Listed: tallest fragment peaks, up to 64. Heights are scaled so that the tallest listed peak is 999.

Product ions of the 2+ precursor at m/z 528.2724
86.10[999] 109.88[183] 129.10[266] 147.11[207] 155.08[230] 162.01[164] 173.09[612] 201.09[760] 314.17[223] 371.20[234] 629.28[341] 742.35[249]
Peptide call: AEIIEESHK
Reliability: 0.99
Theoretical neutral mass: 1054.5295 Da
Cleavages seen: 5 of 8
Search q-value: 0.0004
From protein: DNA-directed RNA polymerase subunit beta' (rpoC, Q97NQ8)
Species: Streptococcus pneumoniae
Precursor neutral mass: 1054.530 Da
Assigned peaks:
86.10[999](imm L/I) 109.88[183](?) 129.10[266](y1-18) 147.11[207](y1) 155.08[230](?) 162.01[164](?) 173.09[612](a2) 201.09[760](b2) 314.17[223](b3) 371.20[234](y3) 629.28[341](y5) 742.35[249](?)

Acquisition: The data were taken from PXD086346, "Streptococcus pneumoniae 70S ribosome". The biological source of the sample is Streptococcus pneumoniae TIGR4. Conditions of this sample: strain: TIGR4; material: purified 70S ribosome; extract: in-gel trypsin digest, three gel slices. The protease used was trypsin. Measured on Q Exactive HF.